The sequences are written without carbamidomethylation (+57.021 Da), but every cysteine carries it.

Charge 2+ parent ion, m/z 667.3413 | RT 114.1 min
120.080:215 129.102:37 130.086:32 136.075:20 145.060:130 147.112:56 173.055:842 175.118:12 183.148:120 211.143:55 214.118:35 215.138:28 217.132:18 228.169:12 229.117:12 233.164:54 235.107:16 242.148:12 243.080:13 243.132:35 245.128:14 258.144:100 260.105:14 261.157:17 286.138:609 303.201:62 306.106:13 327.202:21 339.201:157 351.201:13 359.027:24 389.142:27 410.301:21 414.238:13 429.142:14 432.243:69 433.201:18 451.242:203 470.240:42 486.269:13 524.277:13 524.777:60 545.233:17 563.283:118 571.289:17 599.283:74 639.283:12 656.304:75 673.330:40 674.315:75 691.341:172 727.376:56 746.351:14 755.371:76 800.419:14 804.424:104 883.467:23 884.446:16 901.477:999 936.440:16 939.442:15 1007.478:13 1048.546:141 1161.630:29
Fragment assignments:
- 120.080: F immonium
- 129.102: y1-H2O
- 130.086: y1-NH3
- 145.060: a1
- 147.112: y1
- 173.055: b1
- 183.148: internal PI-CO
- 211.143: internal PI
- 217.132: internal FP-CO
- 228.169: y2-H2O
- 233.164: internal LF-CO
- 242.148: internal IQ
- 245.128: internal FP
- 258.144: a2
- 260.105: internal QM
- 261.157: internal LF
- 286.138: b2
- 303.201: y3
- 339.201: internal PIQ
- 432.243: y4
- 451.242: y8^2
- 470.240: internal PIQM
- 486.269: internal FPIQ
- 524.777: y9^2
- 563.283: y5
- 599.283: internal PIQME
- 656.304: internal PIQMEG
- 673.330: y6-H2O
- 674.315: y6-NH3
- 691.341: y6
- 804.424: y7
- 883.467: y8-H2O
- 901.477: y8
- 1048.546: y9
- 1161.630: y10
Top candidate: (carb)-ELFPIQMEGVK - 0.99
Mods: carbamylation on the N-terminus
Monoisotopic mass: 1332.6748 Da
Matched intensity: 89%
Source protein: Mitochondrial import receptor subunit TOM40 homolog (TOMM40, O96008)
Residues: 92-102
Protein's organism: Homo sapiens
Observed mass: 1332.668 Da

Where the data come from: Origin (species): Homo sapiens. Conditions of this sample: run type: fraction series; strain: HEK293; material: cells; dose: 1 mg peptide; fraction: 01. The protease here was trypsin. Fragmentation type: HCD.